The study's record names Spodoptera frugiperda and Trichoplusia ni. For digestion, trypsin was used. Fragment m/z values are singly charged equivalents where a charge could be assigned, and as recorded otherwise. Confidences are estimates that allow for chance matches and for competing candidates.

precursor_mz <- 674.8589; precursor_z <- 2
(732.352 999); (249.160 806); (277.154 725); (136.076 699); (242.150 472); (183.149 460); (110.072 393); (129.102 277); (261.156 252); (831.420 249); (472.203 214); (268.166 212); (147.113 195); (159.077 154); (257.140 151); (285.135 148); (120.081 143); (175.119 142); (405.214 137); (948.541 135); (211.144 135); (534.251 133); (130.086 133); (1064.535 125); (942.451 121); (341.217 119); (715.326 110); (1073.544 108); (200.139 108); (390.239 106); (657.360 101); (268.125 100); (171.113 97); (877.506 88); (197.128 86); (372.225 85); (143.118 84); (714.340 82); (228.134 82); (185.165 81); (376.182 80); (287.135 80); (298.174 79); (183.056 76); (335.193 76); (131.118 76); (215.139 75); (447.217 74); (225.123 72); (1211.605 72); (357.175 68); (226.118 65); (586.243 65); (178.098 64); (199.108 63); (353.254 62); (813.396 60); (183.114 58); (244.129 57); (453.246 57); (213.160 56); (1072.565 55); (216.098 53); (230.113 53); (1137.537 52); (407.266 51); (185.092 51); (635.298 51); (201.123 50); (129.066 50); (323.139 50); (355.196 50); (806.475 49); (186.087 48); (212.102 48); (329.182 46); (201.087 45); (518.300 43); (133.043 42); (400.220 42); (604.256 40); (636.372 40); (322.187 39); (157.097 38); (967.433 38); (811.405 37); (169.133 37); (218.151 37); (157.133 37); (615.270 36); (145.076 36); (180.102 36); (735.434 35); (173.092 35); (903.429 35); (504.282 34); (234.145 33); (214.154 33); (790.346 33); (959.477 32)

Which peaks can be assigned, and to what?
147.113 (y1); 261.156 (y2); 376.182 (y3); 447.217 (y4); 534.251 (y5); 635.298 (y6); 732.352 (y7); 831.420 (y8); 959.477 (y9); 1072.565 (y10); 277.154 (b2); 390.239 (b3); 518.300 (b4); 129.102 (y1-H2O); 130.086 (y1-NH3); 244.129 (y2-NH3); 714.340 (y7-H2O); 715.326 (y7-NH3); 942.451 (y9-NH3); 372.225 (b3-H2O); 249.160 (a2); 159.077 (int. SA); 169.133 (int. VP-CO); 171.113 (int. PT-CO); 197.128 (int. VP); 199.108 (int. PT); 200.139 (int. QV-CO); 214.154 (int. LQ-CO); 228.134 (int. QV); 242.150 (int. LQ); 298.174 (int. VPT); 341.217 (int. LQV); 357.175 (int. PTSA); 405.214 (int. YLQ); 472.203 (int. PTSAD); 504.282 (int. YLQV); 586.243 (int. PTSADN); 136.076 (imm Y)

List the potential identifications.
{"LYLQVPTSADNK": 0.99}

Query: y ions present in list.
y1, y2, y3, y4, y5, y6, y7, y8, y9 and y10.

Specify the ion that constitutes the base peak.
For m/z 732.352, the assignment is y7: the last 7 residues (PTSADNK), charge 1+.

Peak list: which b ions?
b2, b3 and b4.

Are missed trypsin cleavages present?
None present.